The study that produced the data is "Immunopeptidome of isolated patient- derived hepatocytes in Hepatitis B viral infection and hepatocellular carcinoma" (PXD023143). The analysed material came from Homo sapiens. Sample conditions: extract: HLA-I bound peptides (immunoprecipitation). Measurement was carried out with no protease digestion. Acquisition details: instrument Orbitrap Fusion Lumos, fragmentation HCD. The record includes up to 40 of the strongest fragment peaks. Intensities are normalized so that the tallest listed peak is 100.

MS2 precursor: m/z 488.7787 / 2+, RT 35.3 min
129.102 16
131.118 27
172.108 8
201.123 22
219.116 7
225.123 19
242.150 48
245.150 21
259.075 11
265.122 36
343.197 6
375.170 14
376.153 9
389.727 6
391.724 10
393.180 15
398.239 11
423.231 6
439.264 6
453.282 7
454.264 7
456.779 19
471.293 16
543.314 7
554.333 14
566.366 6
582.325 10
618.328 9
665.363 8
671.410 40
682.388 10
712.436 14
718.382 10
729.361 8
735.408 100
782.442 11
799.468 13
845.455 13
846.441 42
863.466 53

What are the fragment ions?
y2 +M[+15.9949]V 265.122 | y3 +Q 393.180 | y6 +KTI 735.408 | y7 +Q 863.466 | b2 +IQ 242.150 | b4 +KT 471.293 | b6 +IQ 712.436 | y2-CH4SO 201.123 | y3-H2O 375.170 | y3-NH3 376.153 | y5-CH4SO 543.314 | y6-CH4SO 671.410 | y6-NH3 718.382 | y7-CH4SO 799.468 | y7-H2O 845.455 | y7-NH3 846.441 | y7-H2O++ 423.231 | b2-NH3 225.123 | b4-H2O 453.282 | b4-NH3 454.264 | b5-H2O 566.366 | prec-CH4SO++ 456.779 | internal-TIQ 343.197

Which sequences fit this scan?
IQKTIQM[+15.9949]V
Conf.: 99%

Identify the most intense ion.
The peak at m/z 735.408 is assigned to y6, which represents the last 6 residues (KTIQMV), charge 1+.